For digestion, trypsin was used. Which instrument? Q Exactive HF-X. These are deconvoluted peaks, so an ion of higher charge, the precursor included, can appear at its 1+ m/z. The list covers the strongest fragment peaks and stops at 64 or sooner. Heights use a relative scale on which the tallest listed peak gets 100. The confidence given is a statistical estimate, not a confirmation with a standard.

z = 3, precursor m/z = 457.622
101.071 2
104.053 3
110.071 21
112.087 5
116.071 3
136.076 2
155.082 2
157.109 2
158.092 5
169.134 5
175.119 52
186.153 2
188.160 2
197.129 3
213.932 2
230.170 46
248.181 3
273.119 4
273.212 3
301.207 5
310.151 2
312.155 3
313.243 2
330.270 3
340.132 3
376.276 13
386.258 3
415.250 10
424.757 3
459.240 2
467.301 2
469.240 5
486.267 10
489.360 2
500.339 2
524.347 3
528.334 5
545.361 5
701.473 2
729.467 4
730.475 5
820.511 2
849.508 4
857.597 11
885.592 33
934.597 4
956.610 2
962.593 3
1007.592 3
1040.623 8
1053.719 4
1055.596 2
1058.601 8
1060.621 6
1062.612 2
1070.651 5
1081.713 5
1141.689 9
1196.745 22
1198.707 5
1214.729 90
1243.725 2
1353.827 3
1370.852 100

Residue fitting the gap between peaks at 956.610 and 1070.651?
gap=114.041; residue=asparagine (N); residue mass=114.043

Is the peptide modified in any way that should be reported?
Modified: yes (a TMT 6/10/11-plex tag on the N-terminus and a TMT 6/10/11-plex tag on K4).

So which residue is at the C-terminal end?
Arginine (R).

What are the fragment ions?
y1 +R at 175.119, y4 +PVD at 486.267, y6 +LK[+229.1629] at 956.610, y7 +N at 1070.651, b1 +[+229.1629]-A at 301.207, b2 +N at 415.250, b3 +L at 528.334, b4 +K[+229.1629] at 885.592, b6 +PV at 1081.713, b7 +D at 1196.745, y1-H2O at 157.109, y1-NH3 at 158.092, y2-NH3 at 273.119, y4-NH3 at 469.240, a1 at 273.212, a3 at 500.339, a4 at 857.597, a6 at 1053.719, precursor at 1370.852, int. PVD at 312.155, imm. R-NH3 at 112.087, whole tag at 230.170

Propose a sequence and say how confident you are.
[+229.1629]-ANLK[+229.1629]PVDR - firm, 99%

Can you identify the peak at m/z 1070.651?
The ion y7 gives the peak at m/z 1070.651; it corresponds to the last 7 residues (NLKPVDR), charge 1+.

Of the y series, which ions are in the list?
y1, y4, y6 and y7.

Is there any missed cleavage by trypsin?
It has none.

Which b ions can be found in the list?
b1, b2, b3, b4, b6 and b7.